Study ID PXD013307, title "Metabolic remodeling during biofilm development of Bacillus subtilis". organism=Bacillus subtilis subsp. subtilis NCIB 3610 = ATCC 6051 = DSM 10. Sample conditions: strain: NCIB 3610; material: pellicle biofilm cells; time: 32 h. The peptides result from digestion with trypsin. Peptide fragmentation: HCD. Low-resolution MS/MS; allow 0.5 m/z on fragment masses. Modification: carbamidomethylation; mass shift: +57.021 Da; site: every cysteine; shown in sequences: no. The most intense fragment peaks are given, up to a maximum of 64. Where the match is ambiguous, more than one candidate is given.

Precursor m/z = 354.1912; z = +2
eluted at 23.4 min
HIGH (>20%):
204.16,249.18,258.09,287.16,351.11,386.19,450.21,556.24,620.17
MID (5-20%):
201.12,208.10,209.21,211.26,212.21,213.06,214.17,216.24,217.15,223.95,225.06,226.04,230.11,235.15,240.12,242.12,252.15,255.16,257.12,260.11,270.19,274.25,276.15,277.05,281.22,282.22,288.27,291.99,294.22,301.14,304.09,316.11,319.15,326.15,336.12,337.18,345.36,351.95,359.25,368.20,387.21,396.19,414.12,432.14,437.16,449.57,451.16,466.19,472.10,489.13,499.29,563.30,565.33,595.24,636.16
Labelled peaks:
294.22  y2 +M(ox)K
351.11  y3 +G
450.21  y4 +V
563.30  y5 +I
620.17  y6 +G
258.09  b3 +SGI
414.12  b5 +VG
276.15  y2-H2O
277.05  y2-NH3
240.12  b3-H2O
396.19  b5-H2O
230.11  a3
345.36  p-H2O++
351.95  y3 iso1
451.16  y4 iso1
Top hit: SGIVGM(ox)K, very strong
Elemental formula: C29H54N8O10S | Calculated monoisotopic mass: 706.3684 Da | Error: -0.7 ppm | Matched intensity: 37% | Bond coverage: 5 of 6 | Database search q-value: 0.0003 | Species: Bacillus subtilis | Residues whose order the peaks leave open: M6-K7